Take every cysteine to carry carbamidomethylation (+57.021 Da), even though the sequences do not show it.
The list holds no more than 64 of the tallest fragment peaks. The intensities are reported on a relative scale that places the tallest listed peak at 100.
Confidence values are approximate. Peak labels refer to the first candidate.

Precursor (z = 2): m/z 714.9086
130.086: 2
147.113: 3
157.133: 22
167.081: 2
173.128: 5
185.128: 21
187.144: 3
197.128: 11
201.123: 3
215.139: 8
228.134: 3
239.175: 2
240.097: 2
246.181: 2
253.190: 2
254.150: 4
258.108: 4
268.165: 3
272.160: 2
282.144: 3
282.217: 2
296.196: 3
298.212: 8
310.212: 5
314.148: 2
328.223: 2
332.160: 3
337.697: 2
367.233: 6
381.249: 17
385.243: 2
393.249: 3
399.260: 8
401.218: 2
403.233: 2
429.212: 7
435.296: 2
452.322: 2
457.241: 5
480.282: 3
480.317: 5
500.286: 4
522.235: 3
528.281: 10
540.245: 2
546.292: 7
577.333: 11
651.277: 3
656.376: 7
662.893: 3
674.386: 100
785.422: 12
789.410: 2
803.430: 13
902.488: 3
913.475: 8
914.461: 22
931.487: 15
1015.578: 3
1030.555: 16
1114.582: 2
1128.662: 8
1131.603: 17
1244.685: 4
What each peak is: 147.113 = y1; 246.181 = y2; 393.249 = y3; 480.282 = y4; 577.333 = y5; 674.386 = y6; 337.697 = y6^2+; 803.430 = y7; 931.487 = y8; 1030.555 = y9; 1131.603 = y10; 1244.685 = y11; 185.128 = b2; 298.212 = b3; 399.260 = b4; 130.086 = y1-17; 656.376 = y6-18; 785.422 = y7-18; 913.475 = y8-18; 914.461 = y8-17; 457.241 = y8-18^2+; 1114.582 = y10-17; 381.249 = b4-18; 480.317 = b5-18; 157.133 = a2; 173.128 = TV-28 internal; 187.144 = LT-28 internal; 197.128 = LT-18 internal; 201.123 = TV internal; 215.139 = LT internal; 228.134 = VQ internal; 240.097 = QE-18 internal; 258.108 = QE internal; 282.144 = PPS internal; 310.212 = LLT-18 internal; 314.148 = PSF-18 internal; 328.223 = LLT internal; 332.160 = PSF internal; 429.212 = PPSF internal; 528.281 = PPSFV internal
Putative peptide: ALLTVQEPPSFVK
Conf.: 0.99
Modifications: none
Theoretical neutral mass: 1427.8024 Da
Precursor error: +0.2 ppm
Matched intensity: 84%
Bonds covered: 11 of 12
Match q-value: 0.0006
Protein's organism: Mus musculus
Residues whose order the peaks leave open: A1-L2

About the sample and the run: The specimen is from Mus musculus. Sample details: material: soleus muscle fiber sarcoplasm, laser-microdissected; extract: tryptic digest. The protein sample was treated with trypsin for digestion. Acquired on Q Exactive.